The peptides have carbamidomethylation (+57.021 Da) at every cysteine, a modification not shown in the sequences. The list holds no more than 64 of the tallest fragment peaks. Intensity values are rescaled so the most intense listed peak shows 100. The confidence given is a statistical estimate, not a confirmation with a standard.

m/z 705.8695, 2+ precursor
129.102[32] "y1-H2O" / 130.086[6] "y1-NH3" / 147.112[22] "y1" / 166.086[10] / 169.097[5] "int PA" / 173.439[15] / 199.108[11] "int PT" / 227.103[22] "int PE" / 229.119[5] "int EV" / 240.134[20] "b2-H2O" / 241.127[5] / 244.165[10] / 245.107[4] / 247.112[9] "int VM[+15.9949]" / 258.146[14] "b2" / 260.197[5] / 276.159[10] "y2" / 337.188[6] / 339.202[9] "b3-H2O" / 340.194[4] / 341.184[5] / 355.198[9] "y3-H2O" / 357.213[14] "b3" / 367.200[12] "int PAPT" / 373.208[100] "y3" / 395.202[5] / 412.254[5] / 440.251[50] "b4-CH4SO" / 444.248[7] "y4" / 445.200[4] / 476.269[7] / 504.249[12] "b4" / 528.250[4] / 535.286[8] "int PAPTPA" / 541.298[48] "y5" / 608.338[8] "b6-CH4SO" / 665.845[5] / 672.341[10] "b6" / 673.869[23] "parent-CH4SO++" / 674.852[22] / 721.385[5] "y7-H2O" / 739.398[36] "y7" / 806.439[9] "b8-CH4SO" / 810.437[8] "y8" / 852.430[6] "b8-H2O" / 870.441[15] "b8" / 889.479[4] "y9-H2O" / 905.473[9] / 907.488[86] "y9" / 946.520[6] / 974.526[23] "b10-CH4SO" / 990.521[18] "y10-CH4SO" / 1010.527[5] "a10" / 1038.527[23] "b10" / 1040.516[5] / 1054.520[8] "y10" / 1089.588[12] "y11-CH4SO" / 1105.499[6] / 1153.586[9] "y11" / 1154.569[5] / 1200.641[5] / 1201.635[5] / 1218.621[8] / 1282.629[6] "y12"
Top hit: KEVM[+15.9949]PAPTPAPEK
Posterior probability: 99%
Also possible: nothing close
Calculated mass: 1409.7225 Da | Intensity explained: 82% | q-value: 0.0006 | From protein: Major outer membrane protein (HMPREF0397_1003, D5RCR8) | Protein positions: 21-33 | Neutral mass: 1409.724 Da | Stretches of unproven order: P7-T8

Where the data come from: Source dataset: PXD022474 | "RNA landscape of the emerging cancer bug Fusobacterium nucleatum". The sample comes from Fusobacterium nucleatum subsp. nucleatum ATCC 23726. Sample conditions: strain: ATCC 23726. Protein cleavage by trypsin. MS2 spectra: HCD, acquired on Orbitrap Fusion.